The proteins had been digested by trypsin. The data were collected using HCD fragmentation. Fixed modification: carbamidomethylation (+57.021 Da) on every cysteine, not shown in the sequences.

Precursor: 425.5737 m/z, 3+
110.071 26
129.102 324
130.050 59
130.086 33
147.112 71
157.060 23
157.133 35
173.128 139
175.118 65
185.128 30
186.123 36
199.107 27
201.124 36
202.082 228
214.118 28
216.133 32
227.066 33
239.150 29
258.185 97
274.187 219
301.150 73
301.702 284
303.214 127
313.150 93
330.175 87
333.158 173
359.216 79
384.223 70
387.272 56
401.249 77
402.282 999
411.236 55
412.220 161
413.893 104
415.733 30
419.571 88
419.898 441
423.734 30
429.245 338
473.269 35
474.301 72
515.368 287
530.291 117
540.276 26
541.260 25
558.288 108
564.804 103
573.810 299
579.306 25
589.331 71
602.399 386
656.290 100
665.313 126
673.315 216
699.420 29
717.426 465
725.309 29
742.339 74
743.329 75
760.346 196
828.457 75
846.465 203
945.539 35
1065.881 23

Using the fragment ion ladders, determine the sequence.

In neutral form, the 3+ precursor at m/z 425.5737 has a mass of 1273.699 Da.

For the y series, read from the C-terminus and start from water plus a proton (19.018):
y1 147.112: +128.094 = K
y2 303.214: +156.102 = R
y3 402.282: +99.068 = V
y4 515.368: +113.086 = L/I
y5 602.399: +87.031 = S
y6 717.426: +115.027 = D
y7 846.465: +129.039 = E
y8 945.539: +99.074 = V
Interval from the last y ion to the full peptide (MH+): 329.17 = a stretch that the mass alone does not identify

b series read N-terminus first; origin at a proton (1.007):
b2 216.133: +215.126 = a gap consistent with K + S
b3 330.175: +114.042 = N
b4 429.245: +99.070 = V
b5 558.288: +129.043 = E
b6 673.315: +115.027 = D
b7 760.346: +87.031 = S

Partial sequence: <gap 215.126>NVEDSLVRK. L stands for leucine or isoleucine, which have the same mass.

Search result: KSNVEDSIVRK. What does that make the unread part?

KS weighs 215.127, for the gap of 215.126.
Its calculated mass is 1273.699 Da, and the precursor gives 1273.699.

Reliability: 99%
Assignments:
y3	402.28
y6	717.43
p-NH3 3+	419.90
y5	602.40
b4	429.25
y1-H2O	129.10
y10 2+	573.81
y4	515.37
y5 2+	301.70
SN internal	202.08
b6	673.32
y7	846.47
b7	760.35
b4-NH3	412.22
SI-CO internal	173.13
y2	303.21
y9 2+	530.29
b5	558.29
b10 2+	564.80
b6-NH3	656.29
y4 2+	258.19
b3-NH3	313.15
p-H2O 3+	419.57
b3	330.18
y6 2+	359.22
a4	401.25
b7-NH3	743.33
y7-H2O	828.46
b7-H2O	742.34
SNV internal	301.15
y1	147.11
b4-H2O	411.24
SI internal	201.12
NV-CO internal	186.12
y8 2+	473.27
y8	945.54
y1-NH3	130.09
b2	216.13
y7 2+	423.73
y6-H2O	699.42
NV internal	214.12
b2-NH3	199.11
b5-H2O	540.28
b5-NH3	541.26